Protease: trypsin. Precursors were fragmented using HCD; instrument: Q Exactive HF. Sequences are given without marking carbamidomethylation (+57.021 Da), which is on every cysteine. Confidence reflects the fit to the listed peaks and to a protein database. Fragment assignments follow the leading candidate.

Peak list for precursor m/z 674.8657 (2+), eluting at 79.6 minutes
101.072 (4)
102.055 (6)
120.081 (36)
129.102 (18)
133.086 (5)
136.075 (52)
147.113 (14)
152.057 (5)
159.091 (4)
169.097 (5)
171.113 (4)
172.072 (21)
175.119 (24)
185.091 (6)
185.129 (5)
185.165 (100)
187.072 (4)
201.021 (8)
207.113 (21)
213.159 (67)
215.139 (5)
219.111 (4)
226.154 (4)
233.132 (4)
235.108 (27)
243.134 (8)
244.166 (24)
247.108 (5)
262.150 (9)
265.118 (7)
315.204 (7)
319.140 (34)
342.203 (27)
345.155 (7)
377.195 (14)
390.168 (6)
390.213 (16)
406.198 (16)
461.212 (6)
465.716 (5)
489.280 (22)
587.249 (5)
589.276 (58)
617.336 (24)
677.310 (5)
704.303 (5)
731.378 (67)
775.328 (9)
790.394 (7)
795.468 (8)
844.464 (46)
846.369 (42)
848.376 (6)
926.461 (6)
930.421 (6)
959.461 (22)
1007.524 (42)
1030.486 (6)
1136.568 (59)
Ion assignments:
- y1, 175.12
- y2, 262.15
- y3, 390.21
- y4, 489.28
- y5, 617.34
- y6, 731.38
- y7, 844.46
- y8, 1007.52
- y9, 1136.57
- b2, 213.16
- b3, 342.20
- a2, 185.17
- LE-CO internal, 215.14
- LE internal, 243.13
- LEY internal, 406.20
- imm Q, 101.07
- imm E, 102.06
- imm Y, 136.08
Sequences that fit:
1. VLEYLNQVQSR (0.99)
Modifications: none; Calculated monoisotopic mass: 1347.7147 Da; Mass error: +1.6 ppm; Cleavages seen: 9 of 10; Precursor neutral mass: 1347.717 Da